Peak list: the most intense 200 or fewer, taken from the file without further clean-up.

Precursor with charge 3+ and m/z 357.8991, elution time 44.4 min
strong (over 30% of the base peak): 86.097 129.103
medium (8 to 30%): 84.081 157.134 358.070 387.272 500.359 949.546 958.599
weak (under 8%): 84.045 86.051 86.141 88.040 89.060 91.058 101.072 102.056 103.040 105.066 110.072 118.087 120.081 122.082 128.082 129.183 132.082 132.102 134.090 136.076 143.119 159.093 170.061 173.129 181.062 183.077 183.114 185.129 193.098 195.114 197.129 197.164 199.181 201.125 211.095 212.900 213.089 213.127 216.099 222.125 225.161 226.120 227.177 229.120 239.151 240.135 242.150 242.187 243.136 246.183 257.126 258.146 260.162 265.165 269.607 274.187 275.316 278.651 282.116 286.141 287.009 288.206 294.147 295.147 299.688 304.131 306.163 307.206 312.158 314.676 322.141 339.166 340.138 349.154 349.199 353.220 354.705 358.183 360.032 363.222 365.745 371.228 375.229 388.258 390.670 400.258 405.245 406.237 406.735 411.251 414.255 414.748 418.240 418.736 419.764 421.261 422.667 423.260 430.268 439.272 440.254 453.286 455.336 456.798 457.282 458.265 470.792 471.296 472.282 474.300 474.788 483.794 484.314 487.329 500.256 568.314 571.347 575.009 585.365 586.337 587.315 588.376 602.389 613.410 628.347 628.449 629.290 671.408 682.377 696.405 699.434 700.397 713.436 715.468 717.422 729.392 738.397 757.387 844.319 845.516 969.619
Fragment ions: y1 = 132.102, y2 = 260.162, y3 = 388.258, y4 = 487.329, y5 = 588.376, y6 = 717.422, y7 = 845.516, y7++ = 423.260, y8 = 958.599, b2 = 227.177, b4 = 484.314, b5 = 585.365, y2-H2O = 242.150, y2-NH3 = 243.136, y3-NH3 = 371.228, y5-NH3 = 571.347, y6-NH3 = 700.397, y7-H2O++ = 414.255, y7-NH3++ = 414.748, y8-NH3++ = 471.296, a2 = 199.181, internal TVKQ = 457.282, internal KETV = 458.265, internal LKET = 472.282, Imm-E-H2O = 84.045, Imm-K-NH3 = 84.081, Imm-L/I = 86.097, Imm-Q = 101.072, Imm-E = 102.056
Proposed sequence: ILKETVKQI - 0.99
Chemical formula: C49H90N12O14; Calculated mass: 1070.6699 Da; Precursor error: +5.1 ppm; Explained intensity: 40%; Backbone bonds with an ion: 8 of 8; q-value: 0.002; Source protein: Nuclear receptor coactivator 2 (NCOA2, Q15596); Residues: 72-80; Species: Homo sapiens

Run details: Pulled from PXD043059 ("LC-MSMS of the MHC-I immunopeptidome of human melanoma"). The biological source of the sample is Homo sapiens. Sample details: extract: MHC class I immunoprecipitated peptides. Protease digestion: not performed. The measurements were made on orbitrap.